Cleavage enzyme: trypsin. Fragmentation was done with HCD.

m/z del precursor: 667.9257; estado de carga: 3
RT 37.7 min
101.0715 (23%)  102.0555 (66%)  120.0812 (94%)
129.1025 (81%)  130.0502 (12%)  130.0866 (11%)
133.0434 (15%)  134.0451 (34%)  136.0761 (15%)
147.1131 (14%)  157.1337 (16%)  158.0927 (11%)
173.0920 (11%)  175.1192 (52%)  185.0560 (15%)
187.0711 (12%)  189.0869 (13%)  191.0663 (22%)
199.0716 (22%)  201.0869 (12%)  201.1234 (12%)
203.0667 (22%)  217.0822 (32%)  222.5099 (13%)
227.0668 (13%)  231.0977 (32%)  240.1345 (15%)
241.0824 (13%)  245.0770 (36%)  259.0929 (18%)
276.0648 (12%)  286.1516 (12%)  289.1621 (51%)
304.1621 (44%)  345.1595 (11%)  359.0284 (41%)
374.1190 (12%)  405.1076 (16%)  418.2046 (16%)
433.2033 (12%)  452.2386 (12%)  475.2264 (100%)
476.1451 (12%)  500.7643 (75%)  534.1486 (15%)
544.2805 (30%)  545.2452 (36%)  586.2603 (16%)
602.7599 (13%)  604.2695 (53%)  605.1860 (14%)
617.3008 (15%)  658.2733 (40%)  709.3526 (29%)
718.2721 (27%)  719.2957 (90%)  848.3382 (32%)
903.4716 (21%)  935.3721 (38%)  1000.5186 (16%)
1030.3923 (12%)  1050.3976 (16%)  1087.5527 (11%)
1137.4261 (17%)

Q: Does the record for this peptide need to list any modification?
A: Yes, the peptide bears carbamidomethylation on C3.

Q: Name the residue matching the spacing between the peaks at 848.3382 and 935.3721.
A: With a residue mass of 87.0320, serine (S) matches the gap of 87.0339.

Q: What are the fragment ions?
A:
| m/z | ion |
|---|---|
| 102.0555 | Imm-E |
| 120.0812 | Imm-F |
| 133.0434 | Imm-C(cam) |
| 157.1337 | a_2 |
| 158.0927 | y_1-NH3 |
| 175.1192 | y_1 |
| 289.1621 | y_3 |
| 345.1595 | b_3 |
| 374.1190 | int DEE |
| 405.1076 | int C[Carbamidomethyl]DE |
| 418.2046 | y_4 |
| 475.2264 | y_5 |
| 476.1451 | int AC[Carbamidomethyl]DE |
| 534.1486 | int C[Carbamidomethyl]DEE |
| 586.2603 | y_6-H2O |
| 604.2695 | y_6 |
| 718.2721 | b_6 |
| 719.2957 | y_7 |
| 848.3382 | y_8 |
| 935.3721 | y_9 |
| 1050.3976 | y_10 |
| 1137.4261 | y_11 |

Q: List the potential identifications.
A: IAC[Carbamidomethyl]DEEFSDSEDEGEGGR
Conf.: almost certain

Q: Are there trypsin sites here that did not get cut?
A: No site was missed.

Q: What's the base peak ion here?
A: m/z 475.2264 is due to y_5, that is, the last 5 residues (GEGGR), charge 1+.